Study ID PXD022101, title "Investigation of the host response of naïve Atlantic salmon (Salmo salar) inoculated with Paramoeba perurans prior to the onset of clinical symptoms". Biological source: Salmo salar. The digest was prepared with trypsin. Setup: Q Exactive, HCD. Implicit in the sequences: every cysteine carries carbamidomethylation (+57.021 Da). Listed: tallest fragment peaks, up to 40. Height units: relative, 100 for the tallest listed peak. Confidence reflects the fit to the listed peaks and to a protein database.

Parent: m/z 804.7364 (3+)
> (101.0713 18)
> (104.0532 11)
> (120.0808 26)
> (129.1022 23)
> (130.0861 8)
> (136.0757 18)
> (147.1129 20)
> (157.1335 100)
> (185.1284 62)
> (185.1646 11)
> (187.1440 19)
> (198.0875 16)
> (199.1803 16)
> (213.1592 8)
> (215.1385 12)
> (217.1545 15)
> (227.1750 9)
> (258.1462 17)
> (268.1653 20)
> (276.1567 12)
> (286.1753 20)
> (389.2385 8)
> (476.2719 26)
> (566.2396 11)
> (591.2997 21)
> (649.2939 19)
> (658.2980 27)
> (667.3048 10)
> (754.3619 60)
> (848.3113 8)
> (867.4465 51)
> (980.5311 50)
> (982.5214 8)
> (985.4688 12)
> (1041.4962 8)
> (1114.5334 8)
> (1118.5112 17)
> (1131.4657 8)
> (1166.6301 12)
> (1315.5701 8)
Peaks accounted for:
* 147.1129 = y1 +K
* 276.1567 = y2 +E
* 389.2385 = y3 +L
* 476.2719 = y4 +S
* 591.2997 = y5 +D
* 754.3619 = y6 +Y
* 867.4465 = y7 +L
* 980.5311 = y8 +I
* 1166.6301 = y10 +SV
* 1114.5334 = y19^2+
* 185.1284 = b2 +AL
* 286.1753 = b3 +T
* 1118.5112 = b10
* 667.3048 = b12^2+ +QS
* 129.1022 = y1-H2O
* 130.0861 = y1-NH3
* 258.1462 = y2-H2O
* 268.1653 = b3-H2O
* 658.2980 = b12-H2O^2+
* 157.1335 = a2
* 185.1646 = internal VI-CO
* 187.1440 = internal LT-CO
* 199.1803 = internal IL-CO
* 213.1592 = internal VI
* 215.1385 = internal LT
* 227.1750 = internal IL
* 101.0713 = imm(Q)
* 104.0532 = imm(M)
* 136.0757 = imm(Y)
Call: ALTLDDRDSMQSVILYDSLEK (very strong)
PTMs: none
Molecular formula: C103H170N26O38S
Error: -0.7 ppm
Intensity explained: 83%
Protein: Complement C5 isoform X1 (c5, A0A1S3PRG9)
Protein positions: 1209-1229
Termini: one end was not made by the enzyme
Order not fixed by the main ion series: A1-L2, L4-M10